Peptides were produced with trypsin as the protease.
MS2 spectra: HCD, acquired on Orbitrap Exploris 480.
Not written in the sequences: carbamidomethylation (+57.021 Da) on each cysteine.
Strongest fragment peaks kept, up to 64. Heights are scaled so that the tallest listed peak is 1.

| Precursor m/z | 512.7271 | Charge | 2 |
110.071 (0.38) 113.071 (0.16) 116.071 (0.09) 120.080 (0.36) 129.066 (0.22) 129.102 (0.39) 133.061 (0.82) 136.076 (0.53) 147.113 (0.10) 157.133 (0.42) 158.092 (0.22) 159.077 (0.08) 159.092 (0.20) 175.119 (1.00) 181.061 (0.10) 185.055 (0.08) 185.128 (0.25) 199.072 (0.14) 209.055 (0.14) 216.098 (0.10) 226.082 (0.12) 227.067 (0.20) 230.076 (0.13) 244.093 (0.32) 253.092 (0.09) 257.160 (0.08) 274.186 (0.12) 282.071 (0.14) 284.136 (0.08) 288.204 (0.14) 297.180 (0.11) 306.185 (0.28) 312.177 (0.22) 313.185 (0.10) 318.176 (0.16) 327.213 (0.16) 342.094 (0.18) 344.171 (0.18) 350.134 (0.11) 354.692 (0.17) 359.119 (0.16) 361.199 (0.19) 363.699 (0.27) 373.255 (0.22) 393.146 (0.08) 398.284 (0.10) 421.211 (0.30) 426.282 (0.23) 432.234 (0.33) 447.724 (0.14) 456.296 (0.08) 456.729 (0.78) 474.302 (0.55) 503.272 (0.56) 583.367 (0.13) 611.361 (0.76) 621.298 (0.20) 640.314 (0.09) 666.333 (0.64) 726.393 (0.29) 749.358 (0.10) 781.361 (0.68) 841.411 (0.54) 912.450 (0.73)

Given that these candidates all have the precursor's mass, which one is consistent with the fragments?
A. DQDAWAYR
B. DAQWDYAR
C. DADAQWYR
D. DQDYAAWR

DQDYAAWR, choice D. b and y ions that find a matching peak: 5 for A, 1 for B, 1 for C and 8 for D.

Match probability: 99%
Assigned peaks:
- immonium Y, 136.076
- y1-NH3, 158.092
- immonium W, 159.092
- y1, 175.119
- a2, 216.098
- b2-H2O, 226.082
- b2-NH3, 227.067
- b2, 244.093
- b3-NH3, 342.094
- y2-NH3, 344.171
- DYA internal, 350.134
- b3, 359.119
- y2, 361.199
- y3, 432.234
- y4, 503.272
- y5, 666.333
- y6, 781.361